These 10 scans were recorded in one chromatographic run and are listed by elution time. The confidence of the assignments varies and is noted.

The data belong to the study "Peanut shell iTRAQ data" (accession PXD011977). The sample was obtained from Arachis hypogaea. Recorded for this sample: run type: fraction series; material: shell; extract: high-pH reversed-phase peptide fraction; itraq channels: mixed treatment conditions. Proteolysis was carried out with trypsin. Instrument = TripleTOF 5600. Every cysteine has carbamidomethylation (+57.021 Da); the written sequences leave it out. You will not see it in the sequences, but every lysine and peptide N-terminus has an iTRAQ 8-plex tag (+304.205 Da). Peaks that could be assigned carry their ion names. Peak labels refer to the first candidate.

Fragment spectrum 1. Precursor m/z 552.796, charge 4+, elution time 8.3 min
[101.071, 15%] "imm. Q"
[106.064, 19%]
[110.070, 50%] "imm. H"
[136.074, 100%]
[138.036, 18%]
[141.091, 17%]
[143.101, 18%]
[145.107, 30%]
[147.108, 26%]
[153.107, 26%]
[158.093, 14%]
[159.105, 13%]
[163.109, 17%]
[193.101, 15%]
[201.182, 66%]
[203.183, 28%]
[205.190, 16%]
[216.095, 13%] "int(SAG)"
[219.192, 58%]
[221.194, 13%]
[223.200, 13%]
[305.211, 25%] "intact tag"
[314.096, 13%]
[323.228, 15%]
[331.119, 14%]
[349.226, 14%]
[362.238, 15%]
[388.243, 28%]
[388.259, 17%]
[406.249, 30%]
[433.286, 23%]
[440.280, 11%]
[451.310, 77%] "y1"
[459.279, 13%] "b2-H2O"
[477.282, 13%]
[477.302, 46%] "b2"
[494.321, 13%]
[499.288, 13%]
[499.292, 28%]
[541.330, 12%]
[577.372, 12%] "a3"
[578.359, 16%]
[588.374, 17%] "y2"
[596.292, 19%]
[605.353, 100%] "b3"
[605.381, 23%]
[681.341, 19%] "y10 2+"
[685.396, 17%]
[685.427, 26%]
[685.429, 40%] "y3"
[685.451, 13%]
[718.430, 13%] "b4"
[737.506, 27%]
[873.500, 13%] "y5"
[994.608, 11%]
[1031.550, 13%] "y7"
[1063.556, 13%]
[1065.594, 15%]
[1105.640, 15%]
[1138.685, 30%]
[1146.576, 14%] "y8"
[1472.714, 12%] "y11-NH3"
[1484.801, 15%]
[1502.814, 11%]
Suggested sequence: TAQIQSQDSAGMPHK with an M+1 precursor 0.95
Residues the ladder does not order: T1-A2, S6-Q7, S9-A10, G11-M12

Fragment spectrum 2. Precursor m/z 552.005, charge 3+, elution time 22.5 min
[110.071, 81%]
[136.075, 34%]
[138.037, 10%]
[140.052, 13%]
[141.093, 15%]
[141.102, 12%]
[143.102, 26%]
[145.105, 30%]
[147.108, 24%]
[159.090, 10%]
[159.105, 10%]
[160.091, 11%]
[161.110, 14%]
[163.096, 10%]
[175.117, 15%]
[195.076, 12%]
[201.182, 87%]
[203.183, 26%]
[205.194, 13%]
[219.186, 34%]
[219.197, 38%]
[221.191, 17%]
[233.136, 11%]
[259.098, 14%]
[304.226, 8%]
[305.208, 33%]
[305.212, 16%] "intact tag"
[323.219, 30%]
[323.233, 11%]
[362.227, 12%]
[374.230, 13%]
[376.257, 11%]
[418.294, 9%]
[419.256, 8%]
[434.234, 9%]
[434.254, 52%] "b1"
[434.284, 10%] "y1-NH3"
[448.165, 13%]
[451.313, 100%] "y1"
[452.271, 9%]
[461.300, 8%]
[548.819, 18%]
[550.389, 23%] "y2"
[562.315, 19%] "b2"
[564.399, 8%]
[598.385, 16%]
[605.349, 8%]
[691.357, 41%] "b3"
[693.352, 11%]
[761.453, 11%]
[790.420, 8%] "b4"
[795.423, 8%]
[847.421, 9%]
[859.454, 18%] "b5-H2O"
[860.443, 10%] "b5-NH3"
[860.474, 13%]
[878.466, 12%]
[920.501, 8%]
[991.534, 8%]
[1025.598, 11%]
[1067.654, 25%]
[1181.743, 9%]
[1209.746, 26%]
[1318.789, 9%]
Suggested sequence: EQEVSLLVK with an M+1 precursor 0.99
Residues the ladder does not order: S5-L7

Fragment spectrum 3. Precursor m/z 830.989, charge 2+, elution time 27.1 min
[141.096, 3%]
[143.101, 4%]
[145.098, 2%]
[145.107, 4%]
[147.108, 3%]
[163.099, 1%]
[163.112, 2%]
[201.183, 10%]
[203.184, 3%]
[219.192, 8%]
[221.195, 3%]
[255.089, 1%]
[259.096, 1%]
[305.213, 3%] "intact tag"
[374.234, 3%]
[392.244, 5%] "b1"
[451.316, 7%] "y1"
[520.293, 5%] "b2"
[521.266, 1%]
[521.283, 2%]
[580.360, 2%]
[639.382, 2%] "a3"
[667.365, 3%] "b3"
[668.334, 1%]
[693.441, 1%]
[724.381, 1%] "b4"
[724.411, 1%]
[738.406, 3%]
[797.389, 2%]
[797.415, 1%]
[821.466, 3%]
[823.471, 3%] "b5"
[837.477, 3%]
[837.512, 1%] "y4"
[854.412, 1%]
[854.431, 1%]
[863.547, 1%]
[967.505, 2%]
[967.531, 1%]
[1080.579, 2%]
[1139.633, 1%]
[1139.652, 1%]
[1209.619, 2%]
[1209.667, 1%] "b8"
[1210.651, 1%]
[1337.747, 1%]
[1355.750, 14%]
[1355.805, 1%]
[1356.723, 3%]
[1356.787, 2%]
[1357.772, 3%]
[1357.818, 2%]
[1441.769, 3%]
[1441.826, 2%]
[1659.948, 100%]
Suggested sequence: SQFGVWSIK with an M+1 precursor 0.70

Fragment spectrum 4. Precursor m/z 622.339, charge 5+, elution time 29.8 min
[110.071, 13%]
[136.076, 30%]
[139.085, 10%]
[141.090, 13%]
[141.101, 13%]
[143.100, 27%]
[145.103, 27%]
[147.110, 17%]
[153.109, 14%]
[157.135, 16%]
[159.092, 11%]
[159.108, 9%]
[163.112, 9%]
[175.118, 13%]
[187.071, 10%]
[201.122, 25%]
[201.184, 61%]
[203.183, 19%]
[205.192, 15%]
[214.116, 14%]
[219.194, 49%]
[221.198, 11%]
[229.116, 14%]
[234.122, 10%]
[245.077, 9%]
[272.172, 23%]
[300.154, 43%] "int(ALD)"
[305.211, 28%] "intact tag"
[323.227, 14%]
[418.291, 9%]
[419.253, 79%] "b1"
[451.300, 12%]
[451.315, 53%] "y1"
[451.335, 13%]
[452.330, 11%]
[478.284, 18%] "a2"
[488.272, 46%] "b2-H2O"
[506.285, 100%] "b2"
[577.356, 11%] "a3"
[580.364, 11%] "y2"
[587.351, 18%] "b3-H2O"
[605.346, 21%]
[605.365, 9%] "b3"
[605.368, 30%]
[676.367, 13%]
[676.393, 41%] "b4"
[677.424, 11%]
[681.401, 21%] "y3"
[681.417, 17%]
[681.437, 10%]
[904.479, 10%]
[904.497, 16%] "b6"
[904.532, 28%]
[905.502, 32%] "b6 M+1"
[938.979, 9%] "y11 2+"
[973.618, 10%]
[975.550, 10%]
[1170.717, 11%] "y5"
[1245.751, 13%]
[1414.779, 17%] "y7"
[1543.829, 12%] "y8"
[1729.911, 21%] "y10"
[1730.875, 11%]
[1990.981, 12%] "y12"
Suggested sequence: NSVALDIVNFGEEDEGKTEK with an M+1 precursor 0.85; or NSVALDIVN[Deamidated]FGEEDEGKTEK 0.10
The extra dalton could be deamidation or an isotope peak.
From protein: 26S proteasome non-ATPase regulatory subunit 4 homolog (Ahy_A01g003961, A0A445EUE2)
Taxon: Arachis hypogaea
Residues the ladder does not order: L5-D6, I7-V8, G11-E12, D14-E15, G16-K17

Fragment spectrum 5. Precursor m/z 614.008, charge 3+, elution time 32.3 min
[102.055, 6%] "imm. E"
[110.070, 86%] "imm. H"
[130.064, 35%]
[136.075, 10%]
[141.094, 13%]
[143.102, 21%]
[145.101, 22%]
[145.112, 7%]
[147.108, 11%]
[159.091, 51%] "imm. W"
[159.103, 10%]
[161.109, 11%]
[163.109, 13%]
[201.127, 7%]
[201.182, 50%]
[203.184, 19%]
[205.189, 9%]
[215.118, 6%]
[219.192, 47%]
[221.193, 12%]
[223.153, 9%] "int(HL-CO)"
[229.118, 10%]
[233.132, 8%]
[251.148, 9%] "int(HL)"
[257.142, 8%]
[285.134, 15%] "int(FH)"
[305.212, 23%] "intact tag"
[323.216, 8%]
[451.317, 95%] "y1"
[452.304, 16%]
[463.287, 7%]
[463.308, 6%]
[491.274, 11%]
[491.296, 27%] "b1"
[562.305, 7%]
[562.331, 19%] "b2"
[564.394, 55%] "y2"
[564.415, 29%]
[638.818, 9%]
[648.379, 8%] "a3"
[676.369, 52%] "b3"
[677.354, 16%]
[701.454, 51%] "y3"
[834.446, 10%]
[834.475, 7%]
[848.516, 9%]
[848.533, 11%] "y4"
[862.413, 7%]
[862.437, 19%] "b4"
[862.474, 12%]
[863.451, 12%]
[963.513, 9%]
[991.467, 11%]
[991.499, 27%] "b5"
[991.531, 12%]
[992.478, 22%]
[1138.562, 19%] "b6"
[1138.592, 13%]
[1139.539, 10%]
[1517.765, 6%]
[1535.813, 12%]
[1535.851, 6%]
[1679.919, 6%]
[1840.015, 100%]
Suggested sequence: WANWEFHLK with an M+1 precursor 0.98
Residues the ladder does not order: none

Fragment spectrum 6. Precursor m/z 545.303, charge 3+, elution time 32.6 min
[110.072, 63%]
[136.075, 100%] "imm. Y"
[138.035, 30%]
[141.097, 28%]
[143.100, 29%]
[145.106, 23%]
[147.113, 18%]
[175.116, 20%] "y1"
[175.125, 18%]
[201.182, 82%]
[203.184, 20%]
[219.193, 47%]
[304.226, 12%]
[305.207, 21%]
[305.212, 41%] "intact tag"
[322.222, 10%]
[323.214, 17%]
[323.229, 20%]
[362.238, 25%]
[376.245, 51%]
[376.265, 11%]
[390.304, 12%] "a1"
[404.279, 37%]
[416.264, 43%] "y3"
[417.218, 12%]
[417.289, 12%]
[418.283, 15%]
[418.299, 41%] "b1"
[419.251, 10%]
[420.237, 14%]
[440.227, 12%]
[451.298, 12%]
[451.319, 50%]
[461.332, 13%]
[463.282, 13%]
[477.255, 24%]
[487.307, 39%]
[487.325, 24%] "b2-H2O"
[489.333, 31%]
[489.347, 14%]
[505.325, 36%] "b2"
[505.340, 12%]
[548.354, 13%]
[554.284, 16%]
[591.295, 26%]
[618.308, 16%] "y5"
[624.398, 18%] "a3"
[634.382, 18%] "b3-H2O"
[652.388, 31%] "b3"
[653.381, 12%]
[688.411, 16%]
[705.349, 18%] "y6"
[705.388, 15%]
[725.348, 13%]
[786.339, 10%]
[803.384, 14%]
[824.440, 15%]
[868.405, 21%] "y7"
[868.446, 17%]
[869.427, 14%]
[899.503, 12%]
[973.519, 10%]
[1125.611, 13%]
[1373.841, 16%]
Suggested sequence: ISFIYSSDLQR with an M+1 precursor 0.99
Residues the ladder does not order: S7-D8, L9-Q10

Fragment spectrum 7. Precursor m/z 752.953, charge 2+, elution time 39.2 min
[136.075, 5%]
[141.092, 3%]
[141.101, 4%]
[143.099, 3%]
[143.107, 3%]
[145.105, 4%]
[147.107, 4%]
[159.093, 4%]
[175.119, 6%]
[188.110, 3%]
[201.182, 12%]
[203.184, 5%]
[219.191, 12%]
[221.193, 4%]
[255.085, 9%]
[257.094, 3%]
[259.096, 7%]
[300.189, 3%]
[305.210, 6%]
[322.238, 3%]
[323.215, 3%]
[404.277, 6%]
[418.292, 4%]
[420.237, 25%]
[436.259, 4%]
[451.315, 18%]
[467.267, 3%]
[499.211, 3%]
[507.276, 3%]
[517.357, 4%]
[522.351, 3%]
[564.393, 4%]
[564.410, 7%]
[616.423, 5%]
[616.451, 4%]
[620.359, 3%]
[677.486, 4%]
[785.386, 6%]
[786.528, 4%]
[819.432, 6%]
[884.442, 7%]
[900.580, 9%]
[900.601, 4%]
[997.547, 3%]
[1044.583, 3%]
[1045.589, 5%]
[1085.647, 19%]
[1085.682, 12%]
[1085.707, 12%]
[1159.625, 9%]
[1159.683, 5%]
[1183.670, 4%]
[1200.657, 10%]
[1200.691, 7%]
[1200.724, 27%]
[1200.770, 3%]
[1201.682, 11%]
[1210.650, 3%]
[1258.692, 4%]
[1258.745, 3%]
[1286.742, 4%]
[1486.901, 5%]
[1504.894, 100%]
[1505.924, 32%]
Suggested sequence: no confident match

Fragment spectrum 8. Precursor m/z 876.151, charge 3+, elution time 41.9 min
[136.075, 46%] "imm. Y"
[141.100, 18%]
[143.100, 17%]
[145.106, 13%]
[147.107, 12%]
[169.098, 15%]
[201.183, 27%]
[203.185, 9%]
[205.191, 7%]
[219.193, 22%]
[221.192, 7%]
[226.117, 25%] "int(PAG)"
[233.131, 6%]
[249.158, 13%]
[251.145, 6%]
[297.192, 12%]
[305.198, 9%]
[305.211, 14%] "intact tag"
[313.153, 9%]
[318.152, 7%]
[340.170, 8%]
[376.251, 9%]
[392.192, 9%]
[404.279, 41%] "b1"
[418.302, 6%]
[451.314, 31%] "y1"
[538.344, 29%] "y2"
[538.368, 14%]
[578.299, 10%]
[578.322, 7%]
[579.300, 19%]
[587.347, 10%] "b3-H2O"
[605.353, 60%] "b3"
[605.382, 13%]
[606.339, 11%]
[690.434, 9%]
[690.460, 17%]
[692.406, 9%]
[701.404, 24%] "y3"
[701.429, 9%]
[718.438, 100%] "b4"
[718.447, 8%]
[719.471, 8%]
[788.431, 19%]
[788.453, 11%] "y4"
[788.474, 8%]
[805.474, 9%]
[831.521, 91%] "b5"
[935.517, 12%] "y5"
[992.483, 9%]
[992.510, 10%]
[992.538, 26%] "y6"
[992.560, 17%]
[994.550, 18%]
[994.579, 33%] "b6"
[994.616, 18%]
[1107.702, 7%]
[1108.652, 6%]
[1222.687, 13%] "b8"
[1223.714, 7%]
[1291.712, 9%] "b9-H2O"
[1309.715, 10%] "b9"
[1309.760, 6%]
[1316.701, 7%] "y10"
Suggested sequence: VSNIIYLDSPAGVGFSYSK with an M+1 precursor 0.99
Residues the ladder does not order: S2-N3, L7-D8, P10-V13

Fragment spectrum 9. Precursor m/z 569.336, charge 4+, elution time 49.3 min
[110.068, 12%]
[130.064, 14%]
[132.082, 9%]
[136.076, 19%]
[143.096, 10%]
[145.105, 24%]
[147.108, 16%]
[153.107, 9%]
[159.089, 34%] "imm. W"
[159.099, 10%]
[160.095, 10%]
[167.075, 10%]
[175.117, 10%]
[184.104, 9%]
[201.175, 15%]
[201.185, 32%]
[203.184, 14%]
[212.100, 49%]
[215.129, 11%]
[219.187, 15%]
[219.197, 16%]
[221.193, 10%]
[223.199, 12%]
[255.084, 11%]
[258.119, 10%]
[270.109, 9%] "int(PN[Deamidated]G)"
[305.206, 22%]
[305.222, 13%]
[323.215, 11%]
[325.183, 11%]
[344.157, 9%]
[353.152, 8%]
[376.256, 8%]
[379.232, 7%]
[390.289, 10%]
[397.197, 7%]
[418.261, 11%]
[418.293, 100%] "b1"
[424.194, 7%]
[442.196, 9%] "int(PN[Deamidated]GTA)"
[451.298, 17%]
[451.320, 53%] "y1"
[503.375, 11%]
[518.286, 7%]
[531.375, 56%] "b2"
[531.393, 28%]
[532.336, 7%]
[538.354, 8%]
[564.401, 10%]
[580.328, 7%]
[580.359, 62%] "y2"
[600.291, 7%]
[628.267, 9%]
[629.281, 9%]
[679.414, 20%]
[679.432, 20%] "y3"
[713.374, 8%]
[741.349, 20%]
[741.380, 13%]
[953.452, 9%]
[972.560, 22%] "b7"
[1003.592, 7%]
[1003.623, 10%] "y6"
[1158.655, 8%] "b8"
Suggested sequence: ILPN[Deamidated]GTAWIPNLVEK 0.90
From protein: Translocase of chloroplast (Ahy_B06g084847, A0A444YSW5)
Taxon: Arachis hypogaea
Residues the ladder does not order: P3-A7, P10-L12

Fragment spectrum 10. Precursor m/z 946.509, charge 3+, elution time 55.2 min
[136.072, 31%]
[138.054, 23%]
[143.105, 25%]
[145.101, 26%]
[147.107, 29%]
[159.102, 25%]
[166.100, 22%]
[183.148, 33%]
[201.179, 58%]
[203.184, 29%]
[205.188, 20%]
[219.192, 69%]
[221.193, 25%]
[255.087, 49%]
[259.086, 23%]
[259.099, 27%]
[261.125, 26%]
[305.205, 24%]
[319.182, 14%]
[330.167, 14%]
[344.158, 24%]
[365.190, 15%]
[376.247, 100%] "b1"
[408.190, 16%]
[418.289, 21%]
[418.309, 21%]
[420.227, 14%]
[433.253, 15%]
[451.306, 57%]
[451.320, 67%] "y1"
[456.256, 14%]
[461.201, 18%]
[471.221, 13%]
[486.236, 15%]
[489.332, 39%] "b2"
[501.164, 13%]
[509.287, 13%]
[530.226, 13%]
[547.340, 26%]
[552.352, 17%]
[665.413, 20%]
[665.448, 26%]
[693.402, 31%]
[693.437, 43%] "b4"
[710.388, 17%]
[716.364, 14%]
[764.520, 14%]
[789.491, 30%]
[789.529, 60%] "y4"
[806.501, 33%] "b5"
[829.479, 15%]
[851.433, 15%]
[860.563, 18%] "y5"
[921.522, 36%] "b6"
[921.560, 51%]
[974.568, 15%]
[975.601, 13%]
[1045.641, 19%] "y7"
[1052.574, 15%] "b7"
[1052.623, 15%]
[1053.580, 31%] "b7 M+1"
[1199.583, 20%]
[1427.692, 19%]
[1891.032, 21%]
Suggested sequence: AIGFIDMM[Oxidation]IDYSIANAPLQK with an M+2 precursor 0.90; or AIGFIDMM[Oxidation]IDYSIAN[Deamidated]APLQK with an M+1 precursor 0.05
The extra dalton could be deamidation or an isotope peak.
Residues the ladder does not order: G3-F4, M8-I13, A14-N15, P17-Q19